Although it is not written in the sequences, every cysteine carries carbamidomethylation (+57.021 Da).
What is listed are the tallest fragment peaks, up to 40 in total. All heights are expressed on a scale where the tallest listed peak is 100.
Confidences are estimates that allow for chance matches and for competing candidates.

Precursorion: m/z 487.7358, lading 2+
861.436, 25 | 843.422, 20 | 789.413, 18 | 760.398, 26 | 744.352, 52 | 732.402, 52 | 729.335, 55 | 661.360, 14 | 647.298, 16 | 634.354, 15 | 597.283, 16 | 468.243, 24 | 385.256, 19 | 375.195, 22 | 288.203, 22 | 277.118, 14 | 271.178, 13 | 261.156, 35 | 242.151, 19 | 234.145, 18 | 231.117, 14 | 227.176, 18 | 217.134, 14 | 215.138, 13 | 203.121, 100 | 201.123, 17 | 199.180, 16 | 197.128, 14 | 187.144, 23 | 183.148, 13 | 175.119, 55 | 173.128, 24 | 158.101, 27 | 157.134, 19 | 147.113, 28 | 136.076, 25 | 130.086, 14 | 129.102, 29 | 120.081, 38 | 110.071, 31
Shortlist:
1. MVFESFSK: 0.99
Chemical formula: C45H67N9O13S; Calculated mass: 973.4579 Da; Precursor mass error: -0.9 ppm; Share of listed intensity explained: 34%; Bonds covered: 6 of 7; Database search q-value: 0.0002; Protein match: Glutathione-dependent dehydroascorbate reductase (LOC785216, E1BJ08); Position in protein: 218-225; Precursor neutral mass: 973.457 Da; Order taken from the database: S5-F6
Interpreted peaks:
120.081,imm(F)
129.102,y1-18
130.086,y1-17
147.113,y1
203.121,a2
231.117,b2
234.145,y2
468.243,y4
597.283,y5
744.352,y6
843.422,y7

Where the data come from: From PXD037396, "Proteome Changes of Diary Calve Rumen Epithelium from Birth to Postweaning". Material from Bos taurus was analysed. Sample details: strain: Holstein; material: rumen epithelium. Proteins were proteolysed with trypsin. The instrument in this experiment was Q Exactive HF; ions were fragmented by HCD.